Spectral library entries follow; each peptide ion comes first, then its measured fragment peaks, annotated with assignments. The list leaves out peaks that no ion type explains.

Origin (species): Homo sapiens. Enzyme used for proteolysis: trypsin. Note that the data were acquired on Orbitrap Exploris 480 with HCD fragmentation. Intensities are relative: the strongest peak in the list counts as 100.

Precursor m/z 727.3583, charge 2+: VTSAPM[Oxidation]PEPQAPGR
m/z 175.119: 6 y1
m/z 201.123: 14 b2
m/z 245.095: 42 internal PM[Oxidation]
m/z 270.145: 18 b3-18
m/z 329.193: 19 y3
m/z 341.182: 14 b4-18
m/z 516.267: 13 y10-64^2+
m/z 548.266: 100 y10^2+
m/z 583.784: 10 y11^2+
m/z 625.341: 30 y6
m/z 695.359: 8 parent-64^2+
m/z 718.848: 6 parent-17^2+
m/z 754.384: 5 y7
m/z 851.436: 86 y8
m/z 998.472: 8 y9
m/z 1031.527: 20 y10-64
m/z 1095.526: 53 y10
Match confidence: almost certain, 98%

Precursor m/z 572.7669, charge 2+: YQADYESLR
m/z 136.076: 97 Y immonium
m/z 175.119: 17 y1
m/z 275.103: 9 b2-17
m/z 292.129: 27 b2
m/z 482.230: 13 y8-18^2+
m/z 667.341: 22 y5
m/z 782.368: 13 y6
m/z 853.404: 100 y7
m/z 964.437: 15 y8-17
Match confidence: almost certain, 98%